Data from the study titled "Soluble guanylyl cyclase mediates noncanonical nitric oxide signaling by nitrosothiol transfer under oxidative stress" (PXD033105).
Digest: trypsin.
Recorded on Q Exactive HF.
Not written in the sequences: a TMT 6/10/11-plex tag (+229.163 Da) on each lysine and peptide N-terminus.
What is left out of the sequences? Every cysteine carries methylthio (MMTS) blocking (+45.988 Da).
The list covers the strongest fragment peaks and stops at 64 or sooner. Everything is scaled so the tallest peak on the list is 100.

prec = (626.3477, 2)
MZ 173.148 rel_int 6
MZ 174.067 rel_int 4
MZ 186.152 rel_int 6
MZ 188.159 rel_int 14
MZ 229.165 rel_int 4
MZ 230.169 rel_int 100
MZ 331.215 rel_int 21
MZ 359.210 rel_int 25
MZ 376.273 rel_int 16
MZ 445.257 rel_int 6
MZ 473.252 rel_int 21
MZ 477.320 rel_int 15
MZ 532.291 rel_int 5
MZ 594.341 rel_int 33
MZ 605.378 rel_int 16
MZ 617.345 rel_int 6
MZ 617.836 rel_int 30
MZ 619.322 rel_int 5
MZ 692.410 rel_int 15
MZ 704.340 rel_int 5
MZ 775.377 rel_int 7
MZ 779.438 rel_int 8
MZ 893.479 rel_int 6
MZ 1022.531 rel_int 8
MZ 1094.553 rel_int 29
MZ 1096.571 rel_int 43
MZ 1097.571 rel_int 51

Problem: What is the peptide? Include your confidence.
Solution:
1. ENSSGATK [fairly high, 95%]

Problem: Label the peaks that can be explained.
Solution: 376.273 y1 | 477.320 y2 | 605.378 y4 | 692.410 y5 | 779.438 y6 | 893.479 y7 | 359.210 b1 | 473.252 b2 | 704.340 b5 | 775.377 b6 | 331.215 a1 | 445.257 a2 | 532.291 a3 | 617.345 precursor-H2O++ | 617.836 precursor-NH3++ | 230.169 whole tag

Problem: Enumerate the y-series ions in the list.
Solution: y1, y2, y4, y5, y6 and y7.

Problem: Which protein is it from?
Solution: Collagen alpha-1(VI) chain (Col6a1, D3ZUL3, Rattus norvegicus), residues 935 to 942 (shared; other genes: 1).

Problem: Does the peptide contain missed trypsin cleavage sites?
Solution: The peptide contains none.

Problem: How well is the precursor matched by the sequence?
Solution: The error is -5.1 ppm relative to the theoretical m/z of 626.3509.